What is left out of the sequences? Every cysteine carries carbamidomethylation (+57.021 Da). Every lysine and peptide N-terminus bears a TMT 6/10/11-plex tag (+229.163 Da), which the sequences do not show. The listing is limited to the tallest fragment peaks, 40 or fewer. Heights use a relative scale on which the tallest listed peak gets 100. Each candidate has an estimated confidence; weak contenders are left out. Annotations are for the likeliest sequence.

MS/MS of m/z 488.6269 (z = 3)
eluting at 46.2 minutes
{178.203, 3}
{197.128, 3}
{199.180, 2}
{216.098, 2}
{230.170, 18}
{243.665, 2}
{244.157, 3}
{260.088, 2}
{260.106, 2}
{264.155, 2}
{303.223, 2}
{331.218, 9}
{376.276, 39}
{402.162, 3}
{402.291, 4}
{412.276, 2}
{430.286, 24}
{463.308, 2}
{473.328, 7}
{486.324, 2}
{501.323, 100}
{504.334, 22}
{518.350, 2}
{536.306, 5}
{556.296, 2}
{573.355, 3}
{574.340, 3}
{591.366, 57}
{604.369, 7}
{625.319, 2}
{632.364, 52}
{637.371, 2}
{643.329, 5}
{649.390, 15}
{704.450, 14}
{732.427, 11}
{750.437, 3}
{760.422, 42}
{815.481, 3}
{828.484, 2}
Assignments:
internal SQ 216.098
whole tag 230.170
y2-NH3++ 244.157
internal MQ 260.106
a1 303.223
b1 331.218
y1 376.276
a2 402.291
b2-H2O 412.276
b2 430.286
a3 473.328
y2-H2O 486.324
b3 501.323
y2 504.334
y3-H2O 573.355
y3-NH3 574.340
y3 591.366
a4 604.369
b4 632.364
y4 704.450
a5 732.427
b5 760.422
y5-NH3 815.481
Likeliest peptide: TVAMQISQK (99%)
Precursor error: +0.4 ppm
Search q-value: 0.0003
Protein match: Aldehyde dehydrogenase, cytosolic 1 (Aldh1a7, O35945)
Protein positions: 491-499

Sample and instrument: Species sampled: Mus musculus. Experimental condition: run type: fraction series; material: liver; genotype: Hlcs floxed; time: 24 h fasted; tmt mix: eGFP-injected control and iCre-injected Hlcs liver knockout; fraction: 10. enzyme=trypsin. Note that the data were acquired on Orbitrap Fusion Lumos with HCD fragmentation.